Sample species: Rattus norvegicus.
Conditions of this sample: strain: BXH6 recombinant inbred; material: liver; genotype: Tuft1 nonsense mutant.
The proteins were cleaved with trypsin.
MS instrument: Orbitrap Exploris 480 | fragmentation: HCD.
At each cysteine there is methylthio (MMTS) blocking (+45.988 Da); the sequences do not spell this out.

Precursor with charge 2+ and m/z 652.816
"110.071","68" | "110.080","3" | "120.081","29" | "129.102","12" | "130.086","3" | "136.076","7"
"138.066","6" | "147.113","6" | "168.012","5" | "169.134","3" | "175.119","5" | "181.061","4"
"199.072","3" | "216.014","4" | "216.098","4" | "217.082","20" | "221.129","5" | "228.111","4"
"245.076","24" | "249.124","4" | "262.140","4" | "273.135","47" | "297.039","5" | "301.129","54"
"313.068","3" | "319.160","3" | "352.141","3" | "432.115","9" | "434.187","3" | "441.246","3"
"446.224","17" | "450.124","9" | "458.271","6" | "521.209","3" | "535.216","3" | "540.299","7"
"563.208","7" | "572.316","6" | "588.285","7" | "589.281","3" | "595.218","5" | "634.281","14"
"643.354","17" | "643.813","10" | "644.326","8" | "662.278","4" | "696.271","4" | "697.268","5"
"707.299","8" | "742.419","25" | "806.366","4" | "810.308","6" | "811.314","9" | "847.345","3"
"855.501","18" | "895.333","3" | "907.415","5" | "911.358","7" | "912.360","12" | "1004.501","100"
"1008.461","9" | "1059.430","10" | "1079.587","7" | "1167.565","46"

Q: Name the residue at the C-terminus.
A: Arginine (R).

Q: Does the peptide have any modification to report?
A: Negative.

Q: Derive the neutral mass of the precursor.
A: 1303.617 Da, i.e. (m/z − 1.00728) × 2.

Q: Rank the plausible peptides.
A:
  HYCIVANPVSR (prob. 99%)

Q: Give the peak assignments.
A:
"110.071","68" [imm. H] | "110.080","3" [n/a] | "120.081","29" [n/a] | "129.102","12" [n/a] | "130.086","3" [n/a] | "136.076","7" [imm. Y]
"138.066","6" [n/a] | "147.113","6" [n/a] | "168.012","5" [n/a] | "169.134","3" [n/a] | "175.119","5" [y1] | "181.061","4" [n/a]
"199.072","3" [n/a] | "216.014","4" [n/a] | "216.098","4" [n/a] | "217.082","20" [n/a] | "221.129","5" [n/a] | "228.111","4" [n/a]
"245.076","24" [n/a] | "249.124","4" [n/a] | "262.140","4" [n/a] | "273.135","47" [a2] | "297.039","5" [n/a] | "301.129","54" [b2]
"313.068","3" [int. YC] | "319.160","3" [n/a] | "352.141","3" [n/a] | "432.115","9" [b3-H2O] | "434.187","3" [n/a] | "441.246","3" [y4-NH3]
"446.224","17" [n/a] | "450.124","9" [b3] | "458.271","6" [y4] | "521.209","3" [n/a] | "535.216","3" [a4] | "540.299","7" [n/a]
"563.208","7" [b4] | "572.316","6" [y5] | "588.285","7" [n/a] | "589.281","3" [n/a] | "595.218","5" [n/a] | "634.281","14" [a5]
"643.354","17" [y6] | "643.813","10" [p-H2O 2+] | "644.326","8" [n/a] | "662.278","4" [b5] | "696.271","4" [n/a] | "697.268","5" [n/a]
"707.299","8" [n/a] | "742.419","25" [y7] | "806.366","4" [n/a] | "810.308","6" [n/a] | "811.314","9" [n/a] | "847.345","3" [n/a]
"855.501","18" [y8] | "895.333","3" [n/a] | "907.415","5" [n/a] | "911.358","7" [n/a] | "912.360","12" [n/a] | "1004.501","100" [y9]
"1008.461","9" [n/a] | "1059.430","10" [n/a] | "1079.587","7" [n/a] | "1167.565","46" [y10]
Further peaks fit a co-eluting peptide: DEFTNTCPSDK/2 at m/z 651.75, with 147.113 = y1; 245.076 = b2; 262.140 = y2; 446.224 = y4; 595.218 = y5; 696.271 = y6; 810.308 = y7; 911.358 = y8